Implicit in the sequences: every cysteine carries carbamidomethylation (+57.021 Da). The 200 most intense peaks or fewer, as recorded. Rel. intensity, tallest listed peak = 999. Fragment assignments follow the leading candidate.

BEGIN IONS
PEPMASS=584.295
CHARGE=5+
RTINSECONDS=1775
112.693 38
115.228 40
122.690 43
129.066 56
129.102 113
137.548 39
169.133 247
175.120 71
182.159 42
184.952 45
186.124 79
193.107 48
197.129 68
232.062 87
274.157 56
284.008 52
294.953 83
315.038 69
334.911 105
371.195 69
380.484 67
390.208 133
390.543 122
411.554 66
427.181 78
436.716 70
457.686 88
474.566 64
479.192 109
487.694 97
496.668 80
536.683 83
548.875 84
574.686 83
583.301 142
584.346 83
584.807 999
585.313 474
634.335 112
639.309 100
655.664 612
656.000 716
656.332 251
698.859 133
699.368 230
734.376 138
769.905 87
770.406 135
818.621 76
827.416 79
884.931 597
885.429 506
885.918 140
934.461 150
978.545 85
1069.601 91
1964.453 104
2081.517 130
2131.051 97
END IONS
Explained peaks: 175.12 [y1], 390.21 [y9+++], 634.34 [y10++], 698.86 [y11++], 734.38 [y12++], 769.91 [y13++], 827.42 [y14++], 884.93 [y15++], 934.46 [y16++], 655.66 [y17+++], 186.12 [b2], 371.20 [AAEV internal], 427.18 [PVDD internal], 639.31 [PNIGQE internal], 390.54 [y9+++ isotope], 656.00 [y17+++ isotope], 656.33 [y17+++ 2nd isotope], 770.41 [y13++ isotope], 885.43 [y15++ isotope]
Proposed sequence: GKPNIGQEQPVDDAAEVPQREPEKER selected as M+1 (prob. 0.90)
Modifications: none | Chemical formula: C122H198N38O45 | Calculated mass: 2915.4373 Da | Explained intensity: 47% | Protein: Protein OS-9 (OS9, Q13438) | Observed mass: 2916.439 Da (M+1 peak) | Residues the ladder does not order: G1-K2, P3-Q9, P18-E25

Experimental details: The analysed material came from Homo sapiens. The proteins had been digested by trypsin. MS2 fragmentation method: HCD.